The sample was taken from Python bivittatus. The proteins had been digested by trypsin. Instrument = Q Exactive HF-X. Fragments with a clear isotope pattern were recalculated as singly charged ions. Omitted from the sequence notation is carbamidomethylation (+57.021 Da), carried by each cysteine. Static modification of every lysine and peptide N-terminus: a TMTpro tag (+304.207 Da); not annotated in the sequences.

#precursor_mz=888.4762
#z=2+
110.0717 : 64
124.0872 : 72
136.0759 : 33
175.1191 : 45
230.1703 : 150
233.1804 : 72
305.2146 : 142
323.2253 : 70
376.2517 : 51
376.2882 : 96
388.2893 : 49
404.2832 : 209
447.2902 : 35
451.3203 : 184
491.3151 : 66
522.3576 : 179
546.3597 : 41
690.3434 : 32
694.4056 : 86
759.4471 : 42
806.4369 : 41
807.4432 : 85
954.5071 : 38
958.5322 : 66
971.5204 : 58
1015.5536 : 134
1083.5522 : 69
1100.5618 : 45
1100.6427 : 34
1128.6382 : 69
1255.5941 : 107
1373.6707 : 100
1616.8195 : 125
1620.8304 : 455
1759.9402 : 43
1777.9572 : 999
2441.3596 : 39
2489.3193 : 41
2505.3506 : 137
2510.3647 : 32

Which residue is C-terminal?
K, lysine.

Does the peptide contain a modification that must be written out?
No, none to report.

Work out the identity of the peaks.
451.3203 [y1], 522.3576 [y2], 694.4056 [y4], 404.2832 [b1], 491.3151 [b2], 806.4369 [b4], 376.2882 [a1], 305.2146 [intact tag]

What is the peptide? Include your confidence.
- VSWEFEGDAK	0.99